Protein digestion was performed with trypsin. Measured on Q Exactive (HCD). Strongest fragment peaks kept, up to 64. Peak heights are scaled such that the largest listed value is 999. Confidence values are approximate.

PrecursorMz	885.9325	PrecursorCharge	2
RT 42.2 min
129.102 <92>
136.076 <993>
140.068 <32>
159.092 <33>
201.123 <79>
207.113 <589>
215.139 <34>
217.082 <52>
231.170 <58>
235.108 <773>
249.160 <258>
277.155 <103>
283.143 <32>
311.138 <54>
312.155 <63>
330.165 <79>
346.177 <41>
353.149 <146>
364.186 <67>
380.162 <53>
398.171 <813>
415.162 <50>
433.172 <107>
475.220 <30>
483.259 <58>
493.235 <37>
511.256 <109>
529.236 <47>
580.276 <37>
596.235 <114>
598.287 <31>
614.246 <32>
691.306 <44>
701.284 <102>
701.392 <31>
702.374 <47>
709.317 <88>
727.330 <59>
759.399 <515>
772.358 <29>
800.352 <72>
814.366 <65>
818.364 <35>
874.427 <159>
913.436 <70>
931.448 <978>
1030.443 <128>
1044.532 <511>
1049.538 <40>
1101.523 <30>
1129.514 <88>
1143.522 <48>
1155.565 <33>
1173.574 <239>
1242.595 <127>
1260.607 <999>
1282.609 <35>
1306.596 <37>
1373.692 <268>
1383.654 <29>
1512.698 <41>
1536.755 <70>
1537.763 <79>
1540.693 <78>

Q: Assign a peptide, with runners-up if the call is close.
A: SFYISEIGDGGREEVI, 0.99

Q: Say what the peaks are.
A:
m/z 136.076: immonium Y
m/z 201.123: int(IS)
m/z 207.113: a2
m/z 217.082: int(SE)
m/z 231.170: y2
m/z 235.108: b2
m/z 249.160: int(YI-CO)
m/z 277.155: int(YI)
m/z 283.143: int(FY-CO)
m/z 311.138: int(FY)
m/z 312.155: int(ISE-H2O)
m/z 330.165: int(ISE)
m/z 346.177: int(YIS-H2O)
m/z 364.186: int(YIS)
m/z 380.162: b3-H2O
m/z 398.171: b3
m/z 483.259: a4
m/z 511.256: b4
m/z 580.276: b5-H2O
m/z 598.287: b5
m/z 702.374: y6
m/z 709.317: b6-H2O
m/z 727.330: b6
m/z 759.399: y7
m/z 874.427: y8
m/z 913.436: y9-H2O
m/z 931.448: y9
m/z 1044.532: y10
m/z 1155.565: y11-H2O
m/z 1173.574: y11
m/z 1242.595: y12-H2O
m/z 1260.607: y12
m/z 1282.609: b12
m/z 1373.692: y13
m/z 1512.698: a14
m/z 1536.755: y14
m/z 1537.763: y14 13C
m/z 1540.693: b14

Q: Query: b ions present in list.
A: b2, b3, b4, b5, b6, b12 and b14.

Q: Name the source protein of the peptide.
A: Galactokinase (galK, L7VSA1, Thermoclostridium stercorarium), residues 379 to 394.

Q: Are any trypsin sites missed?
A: Yes, 1; the enzyme did not cut after R12.

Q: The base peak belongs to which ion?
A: Peak at m/z 1260.607, assigned y12: the last 12 residues (SEIGDGGREEVI), charge 1+.